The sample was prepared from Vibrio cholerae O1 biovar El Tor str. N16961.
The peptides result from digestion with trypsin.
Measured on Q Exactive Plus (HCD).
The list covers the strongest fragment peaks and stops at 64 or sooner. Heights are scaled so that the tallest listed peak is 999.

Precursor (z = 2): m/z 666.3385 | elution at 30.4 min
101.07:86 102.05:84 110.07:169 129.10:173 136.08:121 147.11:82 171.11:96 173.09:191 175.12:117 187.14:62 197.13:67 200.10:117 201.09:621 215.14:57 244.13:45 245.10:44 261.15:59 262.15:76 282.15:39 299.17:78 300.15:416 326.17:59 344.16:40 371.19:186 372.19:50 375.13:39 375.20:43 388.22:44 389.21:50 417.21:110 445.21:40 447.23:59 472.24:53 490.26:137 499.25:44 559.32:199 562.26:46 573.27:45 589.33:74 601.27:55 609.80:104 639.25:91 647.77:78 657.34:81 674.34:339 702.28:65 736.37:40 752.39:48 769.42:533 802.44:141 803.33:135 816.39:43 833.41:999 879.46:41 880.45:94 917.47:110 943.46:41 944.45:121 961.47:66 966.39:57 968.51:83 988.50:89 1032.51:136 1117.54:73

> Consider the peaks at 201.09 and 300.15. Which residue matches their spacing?
They sit 99.06 apart, and that matches valine (V) (residue mass 99.07).

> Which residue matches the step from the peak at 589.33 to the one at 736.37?
The gap comes to 147.04. The residue that fits is methionine (M) with oxidation, residue mass 147.04.

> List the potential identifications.
AEVAQPM[Oxidation]VTQNK 0.99

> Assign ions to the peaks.
mz,ion
833.41,y7
201.09,b2
769.42,y7-CH4SO
300.15,b3
173.09,a2
371.19,b4
129.10,y1-H2O
490.26,y4
1032.51,y9
944.45,y8-NH3
200.10,internal AQ
417.21,y7^2
171.11,internal VA
101.07,immonium Q
102.05,immonium E
968.51,y9-CH4SO
147.11,y1
299.17,internal VAQ
589.33,y5
961.47,y8
261.15,y2
472.24,y8-H2O^2
389.21,y3
372.19,y3-NH3
244.13,y2-NH3
499.25,b5
816.39,y7-NH3
943.46,b9
445.21,internal PM[Oxidation]VT
344.16,internal PM[Oxidation]V
736.37,y6
282.15,b3-H2O

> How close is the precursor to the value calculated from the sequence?
Theory gives m/z 666.3348; the error is then +5.5 ppm.